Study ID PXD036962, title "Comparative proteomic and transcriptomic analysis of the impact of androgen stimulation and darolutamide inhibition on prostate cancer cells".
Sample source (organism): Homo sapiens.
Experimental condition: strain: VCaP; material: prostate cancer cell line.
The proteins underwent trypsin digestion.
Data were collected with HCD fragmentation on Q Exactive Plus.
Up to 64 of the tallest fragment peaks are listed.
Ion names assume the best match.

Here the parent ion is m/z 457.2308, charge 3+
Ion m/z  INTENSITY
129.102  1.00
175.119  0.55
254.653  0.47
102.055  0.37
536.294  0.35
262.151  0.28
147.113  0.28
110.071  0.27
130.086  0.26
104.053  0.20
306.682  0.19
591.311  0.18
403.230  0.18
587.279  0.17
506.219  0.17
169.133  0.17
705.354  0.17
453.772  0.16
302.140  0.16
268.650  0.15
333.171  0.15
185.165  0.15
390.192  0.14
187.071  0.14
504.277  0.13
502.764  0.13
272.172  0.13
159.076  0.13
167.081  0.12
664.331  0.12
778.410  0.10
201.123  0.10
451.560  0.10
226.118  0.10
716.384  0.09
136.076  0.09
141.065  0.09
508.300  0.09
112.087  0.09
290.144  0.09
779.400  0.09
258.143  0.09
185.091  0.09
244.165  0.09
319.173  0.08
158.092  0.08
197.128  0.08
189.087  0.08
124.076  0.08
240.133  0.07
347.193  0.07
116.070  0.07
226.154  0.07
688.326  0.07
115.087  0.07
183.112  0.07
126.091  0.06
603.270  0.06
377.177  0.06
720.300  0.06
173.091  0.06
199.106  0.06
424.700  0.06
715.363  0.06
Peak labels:
- 175.119: y1
- 290.144: y2
- 403.230: y3
- 504.277: y4
- 591.311: y5
- 705.354: y6
- 536.294: b4
- 268.650: b4^2
- 333.171: b5^2
- 390.192: b6^2
- 158.092: y1-NH3
- 688.326: y6-NH3
- 424.700: b7-H2O^2
- 508.300: a4
- 451.560: prec-NH3^3
- 102.055: immonium E
- 110.071: immonium H
- 112.087: immonium R-NH3
Candidate: LREHENSTLDR, probability 99%
Explained intensity: 33%
Backbone bonds with an ion: 7 of 10
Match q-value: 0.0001
Observed mass: 1368.671 Da
Stretches of unproven order: L1-H4